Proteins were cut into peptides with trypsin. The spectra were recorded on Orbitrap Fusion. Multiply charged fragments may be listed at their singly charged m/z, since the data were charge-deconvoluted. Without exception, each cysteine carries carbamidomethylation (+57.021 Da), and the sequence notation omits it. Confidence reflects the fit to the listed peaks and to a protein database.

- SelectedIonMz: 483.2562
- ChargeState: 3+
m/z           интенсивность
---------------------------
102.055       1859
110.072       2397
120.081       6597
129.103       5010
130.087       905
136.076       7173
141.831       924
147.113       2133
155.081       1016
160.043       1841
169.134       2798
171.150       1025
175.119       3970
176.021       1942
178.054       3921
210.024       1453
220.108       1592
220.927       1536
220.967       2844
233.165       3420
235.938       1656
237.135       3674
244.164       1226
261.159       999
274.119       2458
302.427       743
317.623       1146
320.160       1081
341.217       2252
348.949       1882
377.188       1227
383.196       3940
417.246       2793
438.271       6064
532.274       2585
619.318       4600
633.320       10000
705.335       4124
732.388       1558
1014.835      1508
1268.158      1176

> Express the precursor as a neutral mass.
It comes to 1446.747 Da, via (m/z − 1.00728) × 3.

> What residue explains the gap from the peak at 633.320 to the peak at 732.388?
Taking the difference yields 99.068, in agreement with valine (V), residue mass 99.068.

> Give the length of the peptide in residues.
Its length is 13 residues.

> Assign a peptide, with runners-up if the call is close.
VHPGVEPVTDLER 99%

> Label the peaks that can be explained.
imm(E): 102.055
imm(H): 110.072
y1: 175.119
b2: 237.135
int PGVE: 383.196
y3: 417.246
y4: 532.274
b6: 619.318
y5: 633.320
y6: 732.388

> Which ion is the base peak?
Peak at m/z 633.320, assigned y5: the last 5 residues (TDLER), charge 1+.

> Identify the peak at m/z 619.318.
m/z 619.318 = b6; the first 6 residues (VHPGVE), charge 1+.

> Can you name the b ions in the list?
b2 and b6.

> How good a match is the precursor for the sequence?
The calculated value is m/z 483.2562, and the resulting error is +0.1 ppm.